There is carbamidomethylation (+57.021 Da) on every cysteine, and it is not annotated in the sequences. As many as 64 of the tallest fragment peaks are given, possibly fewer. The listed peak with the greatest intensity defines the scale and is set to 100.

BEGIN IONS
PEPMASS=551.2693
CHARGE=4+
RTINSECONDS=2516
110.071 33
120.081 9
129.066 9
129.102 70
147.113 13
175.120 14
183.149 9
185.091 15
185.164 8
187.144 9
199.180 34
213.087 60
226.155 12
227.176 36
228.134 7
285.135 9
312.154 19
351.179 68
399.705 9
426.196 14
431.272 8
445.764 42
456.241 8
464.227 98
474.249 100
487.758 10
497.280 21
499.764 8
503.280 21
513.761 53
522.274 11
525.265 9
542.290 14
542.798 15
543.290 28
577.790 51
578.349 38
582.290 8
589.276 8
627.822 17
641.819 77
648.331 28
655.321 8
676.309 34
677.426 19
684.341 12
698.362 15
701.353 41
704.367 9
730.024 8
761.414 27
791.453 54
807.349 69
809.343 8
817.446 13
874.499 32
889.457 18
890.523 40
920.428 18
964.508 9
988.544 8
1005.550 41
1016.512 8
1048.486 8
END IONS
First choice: RRAMADPEVQQIMSDPAMR
Probability correct: 0.99
Modifications: none
Chemical formula: C89H152N30O29S3
Precursor error: -1.0 ppm
Matched intensity: 48%
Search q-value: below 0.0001
Order not fixed by the main ion series: R1-D6, P16-M18
Assigned peaks: 175.120 y1, 185.091 int DP-CO, 213.087 int DP, 228.134 int VQ, 351.179 b6^2+, 399.705 b7^2+, 456.241 y4-H2O, 464.227 b8^2+, 474.249 y4, 497.280 b4-H2O, 513.761 b9^2+, 577.790 b10^2+, 582.290 int PEVQQ, 589.276 y5, 641.819 b11^2+, 676.309 y6, 698.362 b12^2+, 701.353 b6, 807.349 y7, 920.428 y8, 1048.486 y9

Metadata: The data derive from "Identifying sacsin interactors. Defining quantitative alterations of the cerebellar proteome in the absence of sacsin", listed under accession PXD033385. Organisms in this study: Homo sapiens and Mus musculus. Sample details: strain: C57BL/6; material: cerebellum; genotype: wild type; extract: whole tissue lysate (8 M urea); method: Orbitrap Exploris 480. The proteins underwent trypsin digestion. Fragmentation mode: HCD.